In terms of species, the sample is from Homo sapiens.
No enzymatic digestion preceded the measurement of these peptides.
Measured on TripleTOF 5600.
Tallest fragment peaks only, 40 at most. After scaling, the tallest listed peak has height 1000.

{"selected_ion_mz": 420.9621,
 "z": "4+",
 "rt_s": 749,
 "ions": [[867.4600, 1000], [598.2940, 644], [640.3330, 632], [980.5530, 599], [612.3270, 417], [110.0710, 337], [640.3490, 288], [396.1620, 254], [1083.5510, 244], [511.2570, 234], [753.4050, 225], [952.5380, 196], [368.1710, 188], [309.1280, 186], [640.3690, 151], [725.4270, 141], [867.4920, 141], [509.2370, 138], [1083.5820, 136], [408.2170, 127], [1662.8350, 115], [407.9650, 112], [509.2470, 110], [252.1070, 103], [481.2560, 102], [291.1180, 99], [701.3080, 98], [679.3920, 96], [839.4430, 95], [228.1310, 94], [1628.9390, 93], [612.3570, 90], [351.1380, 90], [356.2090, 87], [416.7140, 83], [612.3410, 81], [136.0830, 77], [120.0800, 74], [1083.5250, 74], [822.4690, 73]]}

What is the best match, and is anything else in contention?
AQRFHINLCSGNHIA (high, 99%)

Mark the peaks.
H immonium: 110.0710
F immonium: 120.0800
int(IN): 228.1310
int(NH): 252.1070
int(GNH): 309.1280
b3: 356.2090
int(SGNH): 396.1620
precursor-NH3⁴⁺: 416.7140
y5: 511.2570
y6: 598.2940
a5: 612.3410
b5: 640.3330
y7: 701.3080
a6: 725.4270
b6: 753.4050
b7: 867.4600
a8: 952.5380
b8: 980.5530
b9: 1083.5510

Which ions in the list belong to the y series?
y5, y6 and y7.

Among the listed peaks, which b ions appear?
b3, b5, b6, b7, b8 and b9.